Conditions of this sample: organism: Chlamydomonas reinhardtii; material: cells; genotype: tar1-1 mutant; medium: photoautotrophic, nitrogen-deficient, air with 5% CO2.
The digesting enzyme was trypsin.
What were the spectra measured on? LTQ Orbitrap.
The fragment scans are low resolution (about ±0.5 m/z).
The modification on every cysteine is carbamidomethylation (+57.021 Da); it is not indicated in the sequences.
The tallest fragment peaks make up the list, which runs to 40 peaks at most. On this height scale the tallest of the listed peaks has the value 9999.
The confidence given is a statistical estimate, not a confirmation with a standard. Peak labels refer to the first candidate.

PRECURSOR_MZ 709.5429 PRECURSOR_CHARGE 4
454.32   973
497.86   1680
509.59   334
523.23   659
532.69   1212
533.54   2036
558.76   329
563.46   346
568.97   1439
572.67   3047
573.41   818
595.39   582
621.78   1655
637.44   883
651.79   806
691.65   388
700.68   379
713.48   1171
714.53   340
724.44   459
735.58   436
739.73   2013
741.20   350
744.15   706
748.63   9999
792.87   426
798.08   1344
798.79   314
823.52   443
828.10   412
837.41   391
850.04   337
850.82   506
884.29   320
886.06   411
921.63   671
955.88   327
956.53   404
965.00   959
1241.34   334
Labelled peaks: 713.48 [y7] | 454.32 [y9++ +GH] | 497.86 [y10++ +S] | 533.54 [y11++ +A] | 568.97 [y12++ +A] | 748.63 [y15++ +EDD] | 798.08 [y16++ +V] | 532.69 [y16+++] | 792.87 [b14++] | 886.06 [b16++ +DA] | 921.63 [b17++ +A] | 965.00 [b18++ +S] | 572.67 [b11-H3PO4++] | 955.88 [b18-H2O++] | 739.73 [y15-H2O++ or y15-NH3++] | 714.53 [y7 iso1]
Putative peptide: GGAAKDDES(ph)S(ph)YVEDDAASGHPGALLSR
Reliability: 0.80
Not ruled out: GGAAKDDES(ph)SY(ph)VEDDAASGHPGALLSR, probability 0.10; GGAAKDDESS(ph)Y(ph)VEDDAASGHPGALLSR, probability 0.05
Neutral mass: 2834.142 Da